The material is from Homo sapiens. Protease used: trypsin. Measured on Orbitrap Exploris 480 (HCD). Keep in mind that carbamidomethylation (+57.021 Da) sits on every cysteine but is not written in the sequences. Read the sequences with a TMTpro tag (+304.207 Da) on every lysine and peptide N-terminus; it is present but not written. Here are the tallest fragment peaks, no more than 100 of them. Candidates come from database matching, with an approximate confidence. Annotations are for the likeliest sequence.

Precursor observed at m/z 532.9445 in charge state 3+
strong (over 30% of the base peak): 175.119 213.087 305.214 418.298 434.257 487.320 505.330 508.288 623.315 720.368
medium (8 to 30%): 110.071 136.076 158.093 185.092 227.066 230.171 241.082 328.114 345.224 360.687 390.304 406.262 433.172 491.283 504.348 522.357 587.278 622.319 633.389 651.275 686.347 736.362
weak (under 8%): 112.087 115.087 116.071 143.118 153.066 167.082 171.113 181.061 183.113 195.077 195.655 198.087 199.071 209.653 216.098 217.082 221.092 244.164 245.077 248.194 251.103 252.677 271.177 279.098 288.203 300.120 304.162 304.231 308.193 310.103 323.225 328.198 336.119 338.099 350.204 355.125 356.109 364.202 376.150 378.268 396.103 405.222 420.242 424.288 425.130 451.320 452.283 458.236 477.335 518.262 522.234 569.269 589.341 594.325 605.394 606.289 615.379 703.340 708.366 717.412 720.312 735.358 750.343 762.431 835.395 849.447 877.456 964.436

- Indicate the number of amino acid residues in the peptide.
  A total of 11 residues.

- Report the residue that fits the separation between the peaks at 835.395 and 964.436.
  The spacing comes out at 129.041. That corresponds to glutamate (E), residue mass 129.043.

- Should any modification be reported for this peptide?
  Nope.

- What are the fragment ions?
  175.119 -> y1; 288.203 -> y2; 345.224 -> y3; 508.288 -> y4; 623.315 -> y5; 720.368 -> y6; 360.687 -> y6^2; 835.395 -> y7; 964.436 -> y8; 418.298 -> b1; 505.330 -> b2; 633.389 -> b3; 762.431 -> b4; 877.456 -> b5; 158.093 -> y1-17; 271.177 -> y2-17; 328.198 -> y3-17; 606.289 -> y5-17; 703.340 -> y6-17; 487.320 -> b2-18; 615.379 -> b3-18; 390.304 -> a1; 477.335 -> a2; 605.394 -> a3; 143.118 -> internal-GI-28; 171.113 -> internal-GI; 185.092 -> internal-DP-28; 198.087 -> internal-SQ-18; 213.087 -> internal-DP; 216.098 -> internal-SQ; 217.082 -> internal-ED-28; 221.092 -> internal-YG; 227.066 -> internal-ED-18; 245.077 -> internal-ED; 251.103 -> internal-DY-28; 279.098 -> internal-DY; 328.114 -> internal-DPD; 336.119 -> internal-DYG; 376.150 -> internal-PDY; 433.172 -> internal-PDYG; 112.087 -> immonium R-17; 136.076 -> immonium Y; 305.214 -> tag ion

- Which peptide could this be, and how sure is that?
  #1 LSQEDPDYGIR, probability 99%
Further peaks fit a co-eluting peptide: EGMNIVEAM[Oxidation]ER (3+, m/z 533.60): 304.162 -> y2; 522.234 -> y4; 622.319 -> b3; 651.275 -> y5; 736.362 -> b4; 750.343 -> y6; 849.447 -> b5